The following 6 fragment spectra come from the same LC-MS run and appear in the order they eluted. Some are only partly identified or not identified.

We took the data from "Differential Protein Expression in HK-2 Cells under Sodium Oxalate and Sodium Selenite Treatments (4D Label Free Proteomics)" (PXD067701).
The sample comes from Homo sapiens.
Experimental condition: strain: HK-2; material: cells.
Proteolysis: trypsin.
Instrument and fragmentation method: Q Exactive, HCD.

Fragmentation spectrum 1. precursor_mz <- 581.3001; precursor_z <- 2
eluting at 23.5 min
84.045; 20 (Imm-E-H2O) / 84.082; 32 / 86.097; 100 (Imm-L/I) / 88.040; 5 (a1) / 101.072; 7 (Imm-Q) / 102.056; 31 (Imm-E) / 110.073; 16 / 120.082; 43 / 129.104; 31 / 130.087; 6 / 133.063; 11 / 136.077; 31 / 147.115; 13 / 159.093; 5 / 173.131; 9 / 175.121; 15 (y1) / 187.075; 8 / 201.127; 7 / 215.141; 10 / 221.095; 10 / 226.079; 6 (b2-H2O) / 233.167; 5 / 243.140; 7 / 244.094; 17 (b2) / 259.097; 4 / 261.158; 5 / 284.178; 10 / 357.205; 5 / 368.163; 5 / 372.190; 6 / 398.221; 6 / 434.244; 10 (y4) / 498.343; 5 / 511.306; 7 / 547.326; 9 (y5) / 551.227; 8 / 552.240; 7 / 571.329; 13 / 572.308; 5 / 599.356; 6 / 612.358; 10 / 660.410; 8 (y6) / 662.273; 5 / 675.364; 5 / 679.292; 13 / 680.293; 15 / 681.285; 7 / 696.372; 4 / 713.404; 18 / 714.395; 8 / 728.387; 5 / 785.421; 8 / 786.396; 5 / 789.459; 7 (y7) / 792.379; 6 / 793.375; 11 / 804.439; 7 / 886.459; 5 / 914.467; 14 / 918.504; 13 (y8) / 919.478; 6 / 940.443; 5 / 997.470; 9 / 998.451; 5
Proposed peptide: DQEELLASTR, 0.90
Theoretical neutral mass: 1160.5673 Da; Bond coverage: 6 of 9

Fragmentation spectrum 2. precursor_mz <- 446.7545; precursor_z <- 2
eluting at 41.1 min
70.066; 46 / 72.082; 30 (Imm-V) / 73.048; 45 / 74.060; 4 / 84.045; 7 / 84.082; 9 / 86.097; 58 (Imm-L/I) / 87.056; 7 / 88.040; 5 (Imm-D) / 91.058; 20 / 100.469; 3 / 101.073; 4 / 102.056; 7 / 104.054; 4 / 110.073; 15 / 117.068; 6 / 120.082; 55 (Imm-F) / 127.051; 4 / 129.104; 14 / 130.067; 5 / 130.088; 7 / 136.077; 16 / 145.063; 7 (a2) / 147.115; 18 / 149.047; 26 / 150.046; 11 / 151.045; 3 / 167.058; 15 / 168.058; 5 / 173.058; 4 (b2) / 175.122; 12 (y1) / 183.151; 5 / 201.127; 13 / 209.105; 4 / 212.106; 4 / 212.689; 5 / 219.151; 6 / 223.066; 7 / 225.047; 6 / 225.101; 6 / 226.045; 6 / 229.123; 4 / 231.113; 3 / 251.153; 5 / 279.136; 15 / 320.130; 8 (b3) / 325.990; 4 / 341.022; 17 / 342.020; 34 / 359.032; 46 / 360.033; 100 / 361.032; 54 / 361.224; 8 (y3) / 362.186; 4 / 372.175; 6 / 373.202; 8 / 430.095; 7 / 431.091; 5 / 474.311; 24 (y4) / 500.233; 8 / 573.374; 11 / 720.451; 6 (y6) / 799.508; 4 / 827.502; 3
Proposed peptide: GDFVLSVR, 0.50

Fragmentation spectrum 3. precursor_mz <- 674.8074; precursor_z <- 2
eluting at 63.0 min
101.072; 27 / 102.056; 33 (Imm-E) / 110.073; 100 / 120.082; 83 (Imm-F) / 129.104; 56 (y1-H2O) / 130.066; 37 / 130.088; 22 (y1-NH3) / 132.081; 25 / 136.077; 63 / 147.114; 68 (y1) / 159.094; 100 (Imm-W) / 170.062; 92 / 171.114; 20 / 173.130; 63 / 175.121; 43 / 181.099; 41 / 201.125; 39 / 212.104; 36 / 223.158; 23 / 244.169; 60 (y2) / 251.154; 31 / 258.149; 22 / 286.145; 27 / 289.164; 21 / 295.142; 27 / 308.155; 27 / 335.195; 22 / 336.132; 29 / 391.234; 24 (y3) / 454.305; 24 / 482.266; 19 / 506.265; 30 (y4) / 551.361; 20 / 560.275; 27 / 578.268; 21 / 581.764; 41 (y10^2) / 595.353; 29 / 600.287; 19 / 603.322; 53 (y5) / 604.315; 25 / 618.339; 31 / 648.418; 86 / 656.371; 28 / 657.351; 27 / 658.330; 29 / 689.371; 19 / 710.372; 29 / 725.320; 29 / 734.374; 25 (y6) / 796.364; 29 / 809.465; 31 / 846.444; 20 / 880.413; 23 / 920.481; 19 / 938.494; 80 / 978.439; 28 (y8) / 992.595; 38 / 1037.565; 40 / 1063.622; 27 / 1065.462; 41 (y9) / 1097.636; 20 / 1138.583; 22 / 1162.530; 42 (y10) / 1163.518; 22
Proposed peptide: WPSDEMPDFPK, 0.99
Theoretical neutral mass: 1347.5805 Da; Bond coverage: 9 of 10

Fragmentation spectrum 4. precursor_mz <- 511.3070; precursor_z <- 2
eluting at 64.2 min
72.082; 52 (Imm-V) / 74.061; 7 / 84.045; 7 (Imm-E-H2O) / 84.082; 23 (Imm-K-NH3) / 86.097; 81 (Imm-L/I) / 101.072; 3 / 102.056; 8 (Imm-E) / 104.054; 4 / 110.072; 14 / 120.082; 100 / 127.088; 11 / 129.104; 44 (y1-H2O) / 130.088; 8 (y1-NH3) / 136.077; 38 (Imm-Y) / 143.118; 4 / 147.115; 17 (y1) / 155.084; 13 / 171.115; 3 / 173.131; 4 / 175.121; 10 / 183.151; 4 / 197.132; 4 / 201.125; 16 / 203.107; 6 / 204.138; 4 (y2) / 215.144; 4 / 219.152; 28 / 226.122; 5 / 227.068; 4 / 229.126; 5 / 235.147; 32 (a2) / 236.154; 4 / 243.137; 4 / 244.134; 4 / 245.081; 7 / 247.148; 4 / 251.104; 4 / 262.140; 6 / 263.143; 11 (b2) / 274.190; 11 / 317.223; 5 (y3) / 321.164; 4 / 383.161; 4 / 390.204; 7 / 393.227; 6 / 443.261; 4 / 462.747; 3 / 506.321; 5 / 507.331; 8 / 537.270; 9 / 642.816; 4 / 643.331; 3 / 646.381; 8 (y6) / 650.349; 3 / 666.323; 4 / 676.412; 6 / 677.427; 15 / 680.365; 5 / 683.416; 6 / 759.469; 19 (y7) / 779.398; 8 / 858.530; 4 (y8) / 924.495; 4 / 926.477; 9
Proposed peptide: YVLSLEIGK, 0.85
Theoretical neutral mass: 1020.5855 Da; Bond coverage: 6 of 8

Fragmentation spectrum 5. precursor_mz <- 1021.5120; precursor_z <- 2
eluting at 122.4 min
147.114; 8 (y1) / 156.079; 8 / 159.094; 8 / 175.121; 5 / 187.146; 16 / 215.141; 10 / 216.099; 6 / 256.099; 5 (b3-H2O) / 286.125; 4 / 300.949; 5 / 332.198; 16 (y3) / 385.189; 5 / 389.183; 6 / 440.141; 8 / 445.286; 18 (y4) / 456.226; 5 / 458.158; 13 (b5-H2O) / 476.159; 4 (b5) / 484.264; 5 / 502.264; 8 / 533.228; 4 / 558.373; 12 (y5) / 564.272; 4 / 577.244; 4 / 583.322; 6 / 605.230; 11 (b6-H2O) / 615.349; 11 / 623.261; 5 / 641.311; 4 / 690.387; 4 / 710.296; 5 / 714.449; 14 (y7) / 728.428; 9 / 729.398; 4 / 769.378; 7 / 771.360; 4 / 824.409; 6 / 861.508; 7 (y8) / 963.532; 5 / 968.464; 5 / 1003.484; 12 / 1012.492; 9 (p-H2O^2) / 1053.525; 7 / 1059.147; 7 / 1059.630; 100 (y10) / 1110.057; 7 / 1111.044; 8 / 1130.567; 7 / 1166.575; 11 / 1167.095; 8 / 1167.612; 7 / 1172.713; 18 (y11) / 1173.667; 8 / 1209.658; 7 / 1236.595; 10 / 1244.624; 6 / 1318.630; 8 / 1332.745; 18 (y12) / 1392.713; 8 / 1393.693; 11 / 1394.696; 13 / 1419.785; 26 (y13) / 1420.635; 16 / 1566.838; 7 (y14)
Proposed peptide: EGSSDFSC(+57.02)LPTFGVIIGQK, 0.99
Theoretical neutral mass: 2040.9826 Da; Bond coverage: 11 of 18

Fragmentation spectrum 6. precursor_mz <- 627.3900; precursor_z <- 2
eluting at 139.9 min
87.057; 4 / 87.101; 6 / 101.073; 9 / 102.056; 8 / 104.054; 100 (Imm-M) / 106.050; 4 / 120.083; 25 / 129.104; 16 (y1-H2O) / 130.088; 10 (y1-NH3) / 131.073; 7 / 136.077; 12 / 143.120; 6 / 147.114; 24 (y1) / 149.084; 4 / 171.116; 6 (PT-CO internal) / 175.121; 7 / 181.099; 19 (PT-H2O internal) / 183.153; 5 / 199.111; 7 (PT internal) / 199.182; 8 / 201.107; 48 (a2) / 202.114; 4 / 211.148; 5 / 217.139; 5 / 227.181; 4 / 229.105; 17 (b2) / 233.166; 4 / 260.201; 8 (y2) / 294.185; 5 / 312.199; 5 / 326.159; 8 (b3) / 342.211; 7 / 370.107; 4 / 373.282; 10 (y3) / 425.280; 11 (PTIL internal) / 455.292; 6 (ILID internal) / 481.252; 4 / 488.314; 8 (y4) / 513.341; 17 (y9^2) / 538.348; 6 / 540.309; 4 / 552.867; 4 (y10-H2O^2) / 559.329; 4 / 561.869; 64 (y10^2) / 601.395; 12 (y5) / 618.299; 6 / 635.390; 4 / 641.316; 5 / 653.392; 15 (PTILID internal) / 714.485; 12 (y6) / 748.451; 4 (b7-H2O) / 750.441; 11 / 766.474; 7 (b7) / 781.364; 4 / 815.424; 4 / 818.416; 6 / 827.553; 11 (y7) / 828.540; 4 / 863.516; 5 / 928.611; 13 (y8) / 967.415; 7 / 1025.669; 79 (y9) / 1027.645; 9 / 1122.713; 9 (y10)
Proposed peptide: MPPTILIDLLK, 0.99
Theoretical neutral mass: 1252.7465 Da; Bond coverage: 10 of 10